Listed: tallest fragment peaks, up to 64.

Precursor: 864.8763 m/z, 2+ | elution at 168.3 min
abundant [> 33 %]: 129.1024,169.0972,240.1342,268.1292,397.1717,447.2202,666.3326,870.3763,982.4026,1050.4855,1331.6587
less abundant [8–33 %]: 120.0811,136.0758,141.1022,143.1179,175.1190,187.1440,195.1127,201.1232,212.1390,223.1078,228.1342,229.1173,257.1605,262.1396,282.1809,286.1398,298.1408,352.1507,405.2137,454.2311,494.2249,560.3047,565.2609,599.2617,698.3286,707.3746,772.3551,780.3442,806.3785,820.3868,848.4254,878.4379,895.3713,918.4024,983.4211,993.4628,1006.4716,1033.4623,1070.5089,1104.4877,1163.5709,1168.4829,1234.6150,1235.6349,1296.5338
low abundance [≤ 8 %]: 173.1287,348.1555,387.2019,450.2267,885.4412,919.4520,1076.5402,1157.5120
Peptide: LDGFQWSDGSWM[Oxidation]QR
Match confidence: 99%
Modified residues: oxidation on M12; Formula: C76H105N21O24S; Precursor mass error: +1.1 ppm; Matched intensity: 22%; Bonds covered: 8 of 13; Residues the ladder does not order: L1-D2, G9-Q13
Identified fragments: imm F 120.0811; y1 175.1190; a2 201.1232; b2 229.1173; b3-H2O 268.1292; b3 286.1398; y6 780.3442; y7 895.3713; y8-CH4SO 918.4024; y8 982.4026; y9-CH4SO 1104.4877; y9 1168.4829; y10 1296.5338

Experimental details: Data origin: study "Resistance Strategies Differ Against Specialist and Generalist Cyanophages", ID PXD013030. Proteins were digested with trypsin. Spectra were recorded on Q Exactive using HCD fragmentation.